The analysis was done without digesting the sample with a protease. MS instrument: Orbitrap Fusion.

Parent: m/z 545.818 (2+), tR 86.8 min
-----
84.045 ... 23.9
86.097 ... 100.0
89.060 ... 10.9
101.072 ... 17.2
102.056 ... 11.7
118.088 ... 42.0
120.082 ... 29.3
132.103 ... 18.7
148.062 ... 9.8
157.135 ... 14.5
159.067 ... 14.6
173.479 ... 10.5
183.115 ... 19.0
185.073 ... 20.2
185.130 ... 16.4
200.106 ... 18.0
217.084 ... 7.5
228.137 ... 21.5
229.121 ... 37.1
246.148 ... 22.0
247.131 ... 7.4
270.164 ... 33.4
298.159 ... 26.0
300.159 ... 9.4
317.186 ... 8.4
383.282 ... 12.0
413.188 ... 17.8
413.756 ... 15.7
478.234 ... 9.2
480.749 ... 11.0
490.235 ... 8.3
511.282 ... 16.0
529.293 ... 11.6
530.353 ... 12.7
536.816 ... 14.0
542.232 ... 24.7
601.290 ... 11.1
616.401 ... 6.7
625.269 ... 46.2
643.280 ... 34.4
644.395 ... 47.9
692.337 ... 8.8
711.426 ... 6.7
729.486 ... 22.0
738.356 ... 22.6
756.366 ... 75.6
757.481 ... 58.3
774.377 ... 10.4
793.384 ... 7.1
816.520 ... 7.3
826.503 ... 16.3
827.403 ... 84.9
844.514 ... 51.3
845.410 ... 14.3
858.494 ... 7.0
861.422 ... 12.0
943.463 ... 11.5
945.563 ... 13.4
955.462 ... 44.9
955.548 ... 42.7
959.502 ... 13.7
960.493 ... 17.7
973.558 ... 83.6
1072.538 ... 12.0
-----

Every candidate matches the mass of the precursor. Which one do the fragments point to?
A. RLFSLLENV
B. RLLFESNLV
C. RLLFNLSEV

Result: C, RLLFNLSEV.

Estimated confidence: very strong
Annotation: 86.097 imm(L/I), 973.558 b8, 757.481 b6, 844.514 b7, 644.395 b5, 955.548 b8-H2O, 118.088 y1, 229.121 y2-H2O, 120.082 imm(F), 84.045 imm(E-H2O), 729.486 a6, 826.503 b7-H2O, 413.756 b7-H2O++, 536.816 prec-H2O++, 945.563 a8, 530.353 b4, 383.282 b3, 102.056 imm(E), 247.131 y2, 816.520 a7, 616.401 a5